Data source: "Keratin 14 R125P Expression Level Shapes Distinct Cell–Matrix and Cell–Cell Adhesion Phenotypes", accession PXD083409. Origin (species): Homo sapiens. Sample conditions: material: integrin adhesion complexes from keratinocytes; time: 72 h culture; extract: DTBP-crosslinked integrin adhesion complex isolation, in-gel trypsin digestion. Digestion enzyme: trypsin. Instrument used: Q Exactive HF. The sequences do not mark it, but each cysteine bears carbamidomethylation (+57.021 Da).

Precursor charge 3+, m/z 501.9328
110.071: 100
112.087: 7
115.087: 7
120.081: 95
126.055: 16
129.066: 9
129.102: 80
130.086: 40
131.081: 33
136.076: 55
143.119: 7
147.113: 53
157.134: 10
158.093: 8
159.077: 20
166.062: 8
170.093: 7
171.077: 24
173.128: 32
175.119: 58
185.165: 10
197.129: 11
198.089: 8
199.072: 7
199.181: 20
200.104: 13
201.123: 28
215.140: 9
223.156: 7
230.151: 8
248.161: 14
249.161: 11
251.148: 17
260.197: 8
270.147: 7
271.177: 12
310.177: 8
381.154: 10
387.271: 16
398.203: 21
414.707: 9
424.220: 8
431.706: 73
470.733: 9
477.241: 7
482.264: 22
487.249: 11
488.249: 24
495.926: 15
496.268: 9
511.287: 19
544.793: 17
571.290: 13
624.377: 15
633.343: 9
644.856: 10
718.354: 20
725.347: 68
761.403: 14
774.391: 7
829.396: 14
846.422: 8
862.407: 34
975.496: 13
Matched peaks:
- y1 +K, 147.113
- y2 +T, 248.161
- y4 +FS, 482.264
- y7 +GAD, 725.347
- y8 +H, 862.407
- y8++, 431.706
- y9 +L, 975.496
- y9++, 488.249
- y10++ +I, 544.793
- y12++ +SL, 644.856
- y1-H2O, 129.102
- y1-NH3, 130.086
- y2-H2O, 230.151
- b2-H2O, 198.089
- b2-NH3, 199.072
- b4-H2O, 398.203
- b5-H2O, 511.287
- b6-H2O, 624.377
- parent-H2O+++, 495.926
- int. GA, 129.066
- int. SL-CO, 173.128
- int. SL, 201.123
- int. HGAD, 381.154
- Imm-H, 110.071
- Imm-F, 120.081
Candidate sequences:
1) QSSLILHGADFSTK - secure, 99%
Theoretical neutral mass: 1502.7729 Da
Precursor mass error: +2.4 ppm
Explained intensity: 60%
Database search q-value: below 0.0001
Protein match: Angiopoietin-1 (ANGPT1, Q15389)
Protein's organism: Homo sapiens
Measured neutral mass: 1502.777 Da
Stretches of unproven order: Q1-S2, S3-L4, G8-D10, F11-S12